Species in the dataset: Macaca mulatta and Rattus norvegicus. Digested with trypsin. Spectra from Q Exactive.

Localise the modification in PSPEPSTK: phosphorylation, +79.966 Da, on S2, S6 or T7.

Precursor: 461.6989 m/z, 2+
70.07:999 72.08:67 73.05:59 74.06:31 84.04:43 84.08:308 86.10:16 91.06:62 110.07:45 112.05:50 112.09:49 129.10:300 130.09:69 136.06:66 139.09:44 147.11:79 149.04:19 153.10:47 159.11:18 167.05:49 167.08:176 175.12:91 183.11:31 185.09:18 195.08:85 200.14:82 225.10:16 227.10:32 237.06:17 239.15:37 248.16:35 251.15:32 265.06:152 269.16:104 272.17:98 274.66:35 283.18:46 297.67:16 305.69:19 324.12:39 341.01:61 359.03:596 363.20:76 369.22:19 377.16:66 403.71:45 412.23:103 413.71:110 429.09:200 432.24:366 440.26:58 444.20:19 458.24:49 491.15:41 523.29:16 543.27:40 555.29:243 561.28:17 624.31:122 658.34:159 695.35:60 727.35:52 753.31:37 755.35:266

S2, not S6, is consistent with b2 at 265.06, y4 at 432.24 and y6 at 658.34. b2 at 265.06, y4 at 432.24 and y6 at 658.34 can be matched with the modification on S2, but not with it on T7. With the modification at S2, the peptide reads PS(+79.97)PEPSTK.

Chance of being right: 99%
Peak assignments:
- imm P, 70.07
- imm T, 74.06
- imm E-H2O, 84.04
- imm K-NH3, 84.08
- y1-H2O, 129.10
- y1-NH3, 130.09
- y1, 147.11
- b2-H3PO4, 167.08
- a2, 237.06
- y2, 248.16
- b2, 265.06
- y4, 432.24
- b4, 491.15
- y5-H2O, 543.27
- y5, 561.28
- y6, 658.34
- y7-H3PO4, 727.35